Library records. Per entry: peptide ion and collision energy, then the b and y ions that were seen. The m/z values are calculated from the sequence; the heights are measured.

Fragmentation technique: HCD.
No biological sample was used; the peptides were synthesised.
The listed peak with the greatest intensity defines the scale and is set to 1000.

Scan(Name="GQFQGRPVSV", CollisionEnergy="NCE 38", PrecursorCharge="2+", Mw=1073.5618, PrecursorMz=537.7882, moz=[889.489, 614.362, 186.087, 742.421, 205.118, 401.239, 118.086, 333.156, 674.337, 557.341, 870.458, 771.390, 957.490, 304.187], rel_int=[1000, 840, 720, 650, 210, 130, 100, 100, 80, 40, 40, 20, 20, 10], ion=["y8", "y6", "b2", "y7", "y2", "y4", "y1", "b3", "b6", "y5", "b8", "b7", "b9", "y3"])

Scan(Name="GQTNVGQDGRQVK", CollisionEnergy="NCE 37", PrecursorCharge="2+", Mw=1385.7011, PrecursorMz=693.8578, moz=[887.469, 186.087, 587.362, 986.538, 1100.581, 1201.628, 702.389, 287.135, 830.448, 601.318, 147.113], rel_int=[1000, 390, 310, 200, 200, 190, 100, 80, 80, 70, 50], ion=["y8", "b2", "y5", "y9", "y10", "y11", "y6", "b3", "y7", "y11(2+)", "y1"])

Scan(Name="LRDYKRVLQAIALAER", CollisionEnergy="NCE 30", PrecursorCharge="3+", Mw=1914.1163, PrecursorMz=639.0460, moz=[175.119, 871.010, 871.500, 823.473], rel_int=[1000, 1000, 1000, 500], ion=["y1", "b15(2+)", "y8", "y14(2+)"])

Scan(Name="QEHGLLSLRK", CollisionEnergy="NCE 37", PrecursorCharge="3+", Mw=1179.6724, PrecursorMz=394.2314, moz=[503.330, 616.414, 416.298, 786.520, 303.214, 452.189, 147.113, 252.169, 565.273, 395.167, 462.293, 729.498, 198.087, 208.653, 226.598, 308.711], rel_int=[1000, 258, 226, 129, 108, 86, 75, 54, 43, 32, 32, 32, 21, 21, 21, 21], ion=["y4", "y5", "y3", "y7", "y2", "b4", "y1", "y4(2+)", "b5", "b3", "y8(2+)", "y6", "b3(2+)", "y3(2+)", "b4(2+)", "y5(2+)"])

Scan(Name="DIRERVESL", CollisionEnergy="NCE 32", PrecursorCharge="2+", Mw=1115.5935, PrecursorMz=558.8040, moz=[501.291, 444.749, 449.741, 219.134, 132.102, 493.257, 732.389, 335.685, 385.219, 603.346, 229.118, 514.262], rel_int=[1000, 200, 60, 50, 30, 30, 30, 20, 20, 20, 10, 10], ion=["y8(2+)", "y7(2+)", "b7(2+)", "y2", "y1", "b8(2+)", "y6", "b5(2+)", "b3", "y5", "b2", "b4"])

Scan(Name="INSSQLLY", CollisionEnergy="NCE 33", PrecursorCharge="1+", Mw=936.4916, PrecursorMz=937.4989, moz=[530.257, 643.341, 228.134, 315.166, 402.198, 182.081], rel_int=[1000, 850, 830, 710, 190, 130], ion=["b5", "b6", "b2", "b3", "b4", "y1"])

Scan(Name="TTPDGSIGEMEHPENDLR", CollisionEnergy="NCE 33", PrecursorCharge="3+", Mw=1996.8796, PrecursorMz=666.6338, moz=[288.203, 743.368, 663.791, 849.873, 792.360, 898.399, 880.427, 1326.574, 720.333, 203.103, 1009.470, 175.119, 372.188, 1140.510, 440.717, 763.849, 517.273], rel_int=[1000, 970, 350, 350, 310, 310, 260, 210, 190, 170, 140, 130, 110, 90, 80, 80, 40], ion=["y2", "y6", "y11(2+)", "y15(2+)", "y14(2+)", "y16(2+)", "y7", "y11", "y12(2+)", "b2", "y8", "y1", "y6(2+)", "y9", "y7(2+)", "y13(2+)", "y4"])

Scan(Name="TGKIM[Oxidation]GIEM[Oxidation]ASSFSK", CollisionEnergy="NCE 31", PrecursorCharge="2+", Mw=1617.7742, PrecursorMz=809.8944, moz=[400.255, 287.171, 1072.498, 1219.533, 234.145, 902.392, 547.291, 147.113, 730.860, 1332.617, 468.245, 626.314, 555.277, 381.213, 717.396, 1151.543, 846.439], rel_int=[1000, 620, 540, 380, 370, 360, 340, 330, 300, 290, 240, 240, 220, 210, 200, 110, 100], ion=["b4", "b3", "y10", "y11", "y2", "y8", "b5", "y1", "y13(2+)", "y12", "y4", "y6", "y5", "y3", "b7", "b11", "b8"])

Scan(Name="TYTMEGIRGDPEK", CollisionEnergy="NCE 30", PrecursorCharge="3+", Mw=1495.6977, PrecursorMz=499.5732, moz=[616.801, 373.208, 147.113, 566.277, 265.118, 1000.506, 500.757, 698.332, 871.463, 276.155, 436.235, 1131.546], rel_int=[1000, 939, 227, 197, 167, 136, 91, 91, 76, 61, 61, 30], ion=["y11(2+)", "y3", "y1", "y10(2+)", "b2", "y9", "y9(2+)", "y12(2+)", "y8", "y2", "y8(2+)", "y10"])

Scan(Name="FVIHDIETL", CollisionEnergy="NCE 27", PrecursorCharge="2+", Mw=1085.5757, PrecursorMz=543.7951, moz=[854.441, 233.150, 132.102, 725.398, 955.488, 612.314, 247.144, 497.287, 840.446, 478.248, 427.724, 727.362, 306.661, 939.515, 360.228, 363.203], rel_int=[1000, 720, 520, 400, 330, 320, 160, 110, 100, 80, 70, 30, 20, 20, 10, 10], ion=["b7", "y2", "y1", "b6", "b8", "b5", "b2", "b4", "y7", "b8(2+)", "b7(2+)", "y6", "b5(2+)", "y8", "b3", "b6(2+)"])